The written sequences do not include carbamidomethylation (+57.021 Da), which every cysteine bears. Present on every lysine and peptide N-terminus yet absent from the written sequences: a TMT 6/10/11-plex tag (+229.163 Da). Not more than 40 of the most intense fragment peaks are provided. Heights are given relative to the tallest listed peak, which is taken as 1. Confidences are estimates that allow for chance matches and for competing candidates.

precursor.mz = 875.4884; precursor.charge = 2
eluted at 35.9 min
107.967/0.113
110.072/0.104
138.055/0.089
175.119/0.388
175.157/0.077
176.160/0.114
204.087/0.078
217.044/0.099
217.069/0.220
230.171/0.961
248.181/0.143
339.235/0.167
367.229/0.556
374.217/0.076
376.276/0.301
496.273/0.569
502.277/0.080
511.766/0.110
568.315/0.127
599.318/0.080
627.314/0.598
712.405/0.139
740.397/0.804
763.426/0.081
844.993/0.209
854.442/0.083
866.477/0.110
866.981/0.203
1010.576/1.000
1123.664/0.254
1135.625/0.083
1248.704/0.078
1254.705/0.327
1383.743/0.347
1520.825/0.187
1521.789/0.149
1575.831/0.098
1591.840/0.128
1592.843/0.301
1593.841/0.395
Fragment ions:
m/z 1010.576: y9
m/z 230.171: cleaved tag
m/z 740.397: b4
m/z 627.314: b3
m/z 496.273: b2
m/z 367.229: b1
m/z 175.119: y1
m/z 1383.743: y12
m/z 1254.705: y11
m/z 1123.664: y10
m/z 866.981: precursor-NH3++
m/z 339.235: a1
m/z 712.405: a4
m/z 568.315: b8++
m/z 866.477: precursor-H2O++
m/z 511.766: b7++
m/z 110.072: imm(H)
m/z 1575.831: b12
m/z 1135.625: b8
m/z 502.277: y4
m/z 599.318: a3
m/z 1248.704: b9
m/z 374.217: y3
ID: HEMLPANLIQAQR (prob. 99%)
Matched intensity: 72%
Precursor neutral mass: 1748.962 Da

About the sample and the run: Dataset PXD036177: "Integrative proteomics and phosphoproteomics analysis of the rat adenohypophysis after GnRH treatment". Origin (species): Rattus norvegicus. Digested with trypsin. How were the spectra acquired? On Q Exactive HF, using HCD.